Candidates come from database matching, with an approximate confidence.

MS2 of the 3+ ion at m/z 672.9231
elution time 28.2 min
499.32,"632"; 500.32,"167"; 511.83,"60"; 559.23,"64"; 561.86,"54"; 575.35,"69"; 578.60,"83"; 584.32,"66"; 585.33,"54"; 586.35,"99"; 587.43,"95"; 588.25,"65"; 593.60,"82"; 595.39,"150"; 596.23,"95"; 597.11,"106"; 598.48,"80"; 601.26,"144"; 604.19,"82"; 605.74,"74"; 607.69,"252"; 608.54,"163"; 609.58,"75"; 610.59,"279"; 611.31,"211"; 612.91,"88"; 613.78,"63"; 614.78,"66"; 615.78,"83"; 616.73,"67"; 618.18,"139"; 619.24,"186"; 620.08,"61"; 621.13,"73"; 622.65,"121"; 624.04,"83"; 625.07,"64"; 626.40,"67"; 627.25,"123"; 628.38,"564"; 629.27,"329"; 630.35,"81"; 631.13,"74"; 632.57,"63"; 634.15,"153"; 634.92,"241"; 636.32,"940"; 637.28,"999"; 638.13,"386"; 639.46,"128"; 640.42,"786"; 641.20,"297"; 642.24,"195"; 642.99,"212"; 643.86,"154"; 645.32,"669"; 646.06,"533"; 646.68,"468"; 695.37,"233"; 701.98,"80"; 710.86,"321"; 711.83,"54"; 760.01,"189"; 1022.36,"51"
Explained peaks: {"y4": 499.32, "y5": 628.38, "y10^2": 627.25, "y15^3": 636.32, "b5": 597.11, "b8": 1022.36, "b8^2": 511.83, "b9^2": 595.39, "b11^2": 695.37, "b12^2": 760.01, "b9-H2O^2": 586.35, "b11-H3PO4^2": 646.68, "y11^2 or b12-H3PO4^2": 710.86, "parent-H3PO4^3": 640.42, "y4 isotope": 500.32}
Sequences that fit:
  [Gln->pyro-Glu]-QAREES[Phospho]EES[Phospho]EAEPVQR (0.90)
Chemical formula: C74H119N23O39P2; Monoisotopic mass: 2015.7511 Da; Error: -1.8 ppm; Matched intensity: 38%; Cleavages seen: 7 of 15; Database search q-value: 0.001; Protein match: HIRA-interacting protein 3 (HIRIP3, Q9BW71); Taxon: Homo sapiens; Neutral mass: 2015.747 Da

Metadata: Sample origin: Homo sapiens. Experimental condition: strain: HEK293 SHP2 knockout; material: cells; genotype: SHP2 C459S/D425A substrate-trapping mutant; treatment: EGF; extract: global, PT66 phosphotyrosine antibody and PolyMAC enrichment. Protease for the digest: trypsin. Instrument: LTQ Orbitrap Velos, CID. Fragment tolerance: 0.5 m/z.